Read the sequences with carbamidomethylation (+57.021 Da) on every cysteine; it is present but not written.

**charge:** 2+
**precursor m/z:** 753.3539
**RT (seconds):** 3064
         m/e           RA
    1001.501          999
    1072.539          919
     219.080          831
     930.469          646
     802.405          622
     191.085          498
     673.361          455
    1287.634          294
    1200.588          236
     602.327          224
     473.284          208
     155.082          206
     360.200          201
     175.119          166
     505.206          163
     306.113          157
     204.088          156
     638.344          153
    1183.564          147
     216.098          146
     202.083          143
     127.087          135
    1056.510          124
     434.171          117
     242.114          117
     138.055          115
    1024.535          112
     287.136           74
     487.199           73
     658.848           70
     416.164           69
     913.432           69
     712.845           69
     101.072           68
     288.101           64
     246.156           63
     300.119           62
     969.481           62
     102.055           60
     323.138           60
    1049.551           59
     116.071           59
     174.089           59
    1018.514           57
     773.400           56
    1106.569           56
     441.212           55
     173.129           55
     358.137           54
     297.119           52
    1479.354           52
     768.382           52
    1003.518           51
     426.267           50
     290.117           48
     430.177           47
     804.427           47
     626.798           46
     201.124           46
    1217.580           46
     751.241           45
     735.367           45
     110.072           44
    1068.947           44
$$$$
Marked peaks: y1 (175.119), y2 (246.156), y3 (360.200), y4 (473.284), y5 (602.327), y6 (673.361), y7 (802.405), y8 (930.469), y9 (1001.501), y10 (1072.539), y11 (1200.588), y12 (1287.634), b2 (219.080), b3 (306.113), b4 (434.171), b5 (505.206), y8-NH3 (913.432), y11-NH3 (1183.564), b2-CH4SO (155.082), b3-CH4SO (242.114), b3-H2O (288.101), b4-H2O (416.164), b5-CH4SO (441.212), b5-H2O (487.199), a2 (191.085), internal SQ (216.098), internal ASQ (287.136), imm Q (101.072), imm E (102.055)
Shortlist:
1. M[+15.9949]ASQAAQEAEINAR (confidence 99%)
PTMs: oxidation on M1 | Elemental formula: C59H100N20O24S | Monoisotopic mass: 1504.6940 Da | Precursor mass error: -0.5 ppm | Cleavages seen: 12 of 13 | From protein: Laminin subunit gamma-1 (LAMC1, P11047) | Species: Homo sapiens | Order not shown by the fragments: M1-A2

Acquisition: The sample is from Homo sapiens. Sample details: material: cultured cells; method: SILAC triplex (light, medium, heavy), Q Exactive HCD DDA; mixed cell types: embryonic stem cells, embryonic stem cell-derived MSC, bone marrow-derived MSC; extract: chromatin-bound protein fraction; fraction: 2. For these spectra the fragmentation method was HCD.